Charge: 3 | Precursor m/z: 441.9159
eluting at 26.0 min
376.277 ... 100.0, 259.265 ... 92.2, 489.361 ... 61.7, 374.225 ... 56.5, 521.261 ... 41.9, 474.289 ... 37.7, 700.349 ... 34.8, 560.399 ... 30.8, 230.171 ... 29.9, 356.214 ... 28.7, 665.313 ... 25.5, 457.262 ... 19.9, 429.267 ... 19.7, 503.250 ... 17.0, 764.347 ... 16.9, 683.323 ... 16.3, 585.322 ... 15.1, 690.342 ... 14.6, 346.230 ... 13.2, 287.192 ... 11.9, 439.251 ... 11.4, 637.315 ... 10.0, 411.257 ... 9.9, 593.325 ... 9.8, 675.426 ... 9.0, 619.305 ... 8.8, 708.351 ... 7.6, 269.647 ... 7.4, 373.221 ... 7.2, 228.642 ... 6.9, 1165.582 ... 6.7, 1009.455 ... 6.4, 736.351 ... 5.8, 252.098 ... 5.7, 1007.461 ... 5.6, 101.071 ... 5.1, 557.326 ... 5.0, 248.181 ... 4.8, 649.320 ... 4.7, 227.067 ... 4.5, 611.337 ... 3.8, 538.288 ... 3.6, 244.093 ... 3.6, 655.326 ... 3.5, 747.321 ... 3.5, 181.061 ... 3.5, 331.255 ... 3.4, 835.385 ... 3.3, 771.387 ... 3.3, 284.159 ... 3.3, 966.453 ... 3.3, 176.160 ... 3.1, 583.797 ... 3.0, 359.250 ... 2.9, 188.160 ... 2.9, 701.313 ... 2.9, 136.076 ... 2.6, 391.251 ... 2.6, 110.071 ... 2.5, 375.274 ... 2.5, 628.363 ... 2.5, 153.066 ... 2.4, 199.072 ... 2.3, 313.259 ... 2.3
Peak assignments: {"immonium Q": 101.071, "tag ion": 230.171, "internal QD": 244.093, "b1": 287.192, "a2": 346.230, "b2-H2O": 356.214, "y1-NH3": 359.250, "b2": 374.225, "y1": 376.277, "b3-CH4SO": 457.262, "y2": 489.361, "b3-H2O": 503.250, "b3": 521.261, "y3": 560.399, "b4-CH4SO": 585.322, "b4": 649.320, "y4": 675.426, "b5-CH4SO": 700.349, "a5": 736.351, "b5-NH3": 747.321, "b5": 764.347, "b6-CH4SO": 771.387, "b6": 835.385}
Possible peptides:
1) (tmt)-GSM(ox)QDALK(tmt) 0.99
Modified residues: a TMT 6/10/11-plex tag on the N-terminus, oxidation on M3 and a TMT 6/10/11-plex tag on K8; Theoretical neutral mass: 1322.7270 Da; Intensity explained: 58%; Bond coverage: 7 of 7; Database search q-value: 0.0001; Organism: Bacillus subtilis

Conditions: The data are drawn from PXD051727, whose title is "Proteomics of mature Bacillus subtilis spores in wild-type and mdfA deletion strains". The sample comes from Bacillus subtilis PY79. Proteolytic enzyme: trypsin. The instrument used was Orbitrap Fusion.